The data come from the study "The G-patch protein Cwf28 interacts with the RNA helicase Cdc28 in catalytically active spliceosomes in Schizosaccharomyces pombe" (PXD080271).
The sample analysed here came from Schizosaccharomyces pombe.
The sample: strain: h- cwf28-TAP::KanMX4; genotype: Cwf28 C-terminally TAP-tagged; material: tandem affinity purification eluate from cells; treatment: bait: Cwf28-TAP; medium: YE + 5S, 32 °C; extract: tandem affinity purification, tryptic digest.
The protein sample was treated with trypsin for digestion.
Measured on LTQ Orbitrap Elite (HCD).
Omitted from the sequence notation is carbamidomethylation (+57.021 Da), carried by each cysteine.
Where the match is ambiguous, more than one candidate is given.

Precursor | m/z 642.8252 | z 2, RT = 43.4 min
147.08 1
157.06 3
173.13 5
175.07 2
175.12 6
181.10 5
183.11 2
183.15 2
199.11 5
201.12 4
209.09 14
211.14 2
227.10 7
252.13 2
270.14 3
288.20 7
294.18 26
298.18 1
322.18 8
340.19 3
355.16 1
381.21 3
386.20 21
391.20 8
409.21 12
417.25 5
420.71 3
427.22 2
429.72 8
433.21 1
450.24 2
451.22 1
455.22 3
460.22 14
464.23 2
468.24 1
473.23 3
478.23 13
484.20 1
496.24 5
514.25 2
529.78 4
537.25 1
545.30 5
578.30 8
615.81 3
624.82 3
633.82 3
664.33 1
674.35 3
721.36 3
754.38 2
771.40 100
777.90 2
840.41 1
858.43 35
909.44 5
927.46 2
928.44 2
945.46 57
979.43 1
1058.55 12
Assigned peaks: y1 = 175.12; y2 = 288.20; y3 = 417.25; y4 = 545.30; y5 = 674.35; y6 = 771.40; y6²⁺ = 386.20; y7 = 858.43; y7²⁺ = 429.72; y8 = 945.46; y8²⁺ = 473.23; y9 = 1058.55; y9²⁺ = 529.78; y10²⁺ = 578.30; b2 = 227.10; b3 = 340.19; b4 = 427.22; b5 = 514.25; y6-NH3 = 754.38; y7-H2O = 840.41; y7-H2O²⁺ = 420.71; y8-H2O = 927.46; y8-NH3 = 928.44; y8-H2O²⁺ = 464.23; b2-H2O = 209.09; b3-H2O = 322.18; b4-H2O = 409.21; b5-H2O = 496.24; b9-H2O = 979.43; a2 = 199.11; precursor-H2O²⁺ = 633.82; internal SS-CO = 147.08; internal SS-H2O = 157.06; internal IS-CO = 173.13; internal SS = 175.07; internal IS-H2O = 183.11; internal PI-CO = 183.15; internal IS = 201.12; internal PI = 211.14; internal PIS = 298.18; internal PEQ = 355.16; internal PEQE = 484.20
Candidate: EPISSPEQELR
ID confidence: very strong, 99%
Not ruled out: n/a
Explained intensity: 78%; Backbone bonds with an ion: 10 of 10; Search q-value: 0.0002; Protein: Pre-mRNA-splicing factor sap114 (sap114, O13900); Taxon: Schizosaccharomyces pombe; Measured neutral mass: 1283.636 Da; Order not fixed by the main ion series: none